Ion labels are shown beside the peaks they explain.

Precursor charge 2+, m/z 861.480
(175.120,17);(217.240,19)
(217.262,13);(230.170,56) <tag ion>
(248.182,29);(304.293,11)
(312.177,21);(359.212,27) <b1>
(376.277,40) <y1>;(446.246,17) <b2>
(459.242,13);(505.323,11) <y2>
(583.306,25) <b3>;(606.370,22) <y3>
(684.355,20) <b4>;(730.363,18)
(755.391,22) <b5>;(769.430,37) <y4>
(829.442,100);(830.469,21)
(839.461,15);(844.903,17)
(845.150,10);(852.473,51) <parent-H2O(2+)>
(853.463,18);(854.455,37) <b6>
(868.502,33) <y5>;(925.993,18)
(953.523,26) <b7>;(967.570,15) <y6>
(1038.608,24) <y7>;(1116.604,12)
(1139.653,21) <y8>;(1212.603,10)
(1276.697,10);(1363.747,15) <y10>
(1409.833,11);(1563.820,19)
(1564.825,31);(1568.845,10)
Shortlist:
1) [+229.1629]-ESHTAVVYTEK[+229.1629] - almost certain, 99%
Formula: C71[13C]8H126N16[15N]2O24
Intensity explained: 53%
Bond coverage: 10 of 10
Precursor neutral mass: 1720.945 Da

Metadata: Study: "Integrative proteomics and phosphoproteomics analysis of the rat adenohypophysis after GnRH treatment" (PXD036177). Species: Rattus norvegicus. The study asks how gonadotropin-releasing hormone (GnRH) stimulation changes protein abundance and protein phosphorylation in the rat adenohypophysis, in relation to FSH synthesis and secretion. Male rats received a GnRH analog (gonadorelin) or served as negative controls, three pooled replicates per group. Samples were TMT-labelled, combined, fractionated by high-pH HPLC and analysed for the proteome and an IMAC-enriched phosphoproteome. Proteins were digested with trypsin. MS instrument: Q Exactive HF | fragmentation: HCD.